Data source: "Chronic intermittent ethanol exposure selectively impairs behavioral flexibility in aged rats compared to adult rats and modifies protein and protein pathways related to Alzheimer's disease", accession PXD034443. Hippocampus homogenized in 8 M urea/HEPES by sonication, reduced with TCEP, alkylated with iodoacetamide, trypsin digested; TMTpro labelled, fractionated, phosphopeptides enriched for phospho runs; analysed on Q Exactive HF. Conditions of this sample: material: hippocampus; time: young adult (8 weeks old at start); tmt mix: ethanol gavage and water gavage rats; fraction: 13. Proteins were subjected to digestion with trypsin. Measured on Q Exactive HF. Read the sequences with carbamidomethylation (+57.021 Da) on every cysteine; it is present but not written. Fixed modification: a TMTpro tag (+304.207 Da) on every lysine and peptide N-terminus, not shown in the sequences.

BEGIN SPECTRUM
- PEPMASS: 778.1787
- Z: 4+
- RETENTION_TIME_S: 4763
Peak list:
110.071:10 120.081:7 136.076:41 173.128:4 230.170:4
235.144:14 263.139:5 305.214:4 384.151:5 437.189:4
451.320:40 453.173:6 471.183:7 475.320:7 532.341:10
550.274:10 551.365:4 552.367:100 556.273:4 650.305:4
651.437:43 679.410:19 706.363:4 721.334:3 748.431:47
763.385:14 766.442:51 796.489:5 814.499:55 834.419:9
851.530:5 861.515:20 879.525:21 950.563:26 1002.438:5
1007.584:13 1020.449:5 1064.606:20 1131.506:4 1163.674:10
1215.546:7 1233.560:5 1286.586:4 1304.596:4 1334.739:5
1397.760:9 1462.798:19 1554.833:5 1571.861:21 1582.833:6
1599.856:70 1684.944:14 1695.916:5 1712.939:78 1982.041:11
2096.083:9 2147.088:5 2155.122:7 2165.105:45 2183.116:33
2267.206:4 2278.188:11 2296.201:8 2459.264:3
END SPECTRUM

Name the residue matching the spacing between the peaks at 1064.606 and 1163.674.
Peak-to-peak difference 99.068; matches valine (V), residue mass 99.068.

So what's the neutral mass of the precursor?
Mass (neutral) 3108.686 Da, computed as (m/z − 1.00728) × 4.

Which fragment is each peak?
y1 +K 451.320, y2 +T 552.367, y3 +V 651.437, y4 +Y 814.499, y10 1397.760, b2 +GL 475.320, b3 +G 532.341, b4 +F 679.410, b5 +S 766.442, b6 +I 879.525, b7 +A 950.563, b8 +G 1007.584, b9 +G 1064.606, b10 +V 1163.674, b12 +GN 1334.739, b13 +Q 1462.798, b14 +H 1599.856, b15 +I 1712.939, b18 +PGD 1982.041, b19 +N 2096.083, b20 +S 2183.116, b21 +I 2296.201, b22 +Y 2459.264, y4-H2O 796.489, b5-H2O 748.431, b6-H2O 861.515, b14-NH3 1582.833, b15-NH3 1695.916, b20-H2O 2165.105, b21-H2O 2278.188, a6 851.530, a14 1571.861, a15 1684.944, a20 2155.122, internal YV-CO 235.144, internal YV 263.139, internal PGDN 384.151, internal GNQH 437.189, internal PGDNS 471.183, imm. H 110.071, imm. F 120.081, imm. Y 136.076, tag ion 305.214

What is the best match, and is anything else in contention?
GLGFSIAGGVGNQHIPGDNSIYVTK
Confidence in the match: 99%

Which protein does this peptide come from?
Disks large homolog 2 (Dlg2, Q63622), residues 202 to 226 (other genes whose proteins hold it: 2).

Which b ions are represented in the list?
b2, b3, b4, b5, b6, b7, b8, b9, b10, b12, b13, b14, b15, b18, b19, b20, b21 and b22.

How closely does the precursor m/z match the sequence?
Computed m/z 778.1786, giving +0.1 ppm error.

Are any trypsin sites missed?
The peptide contains none.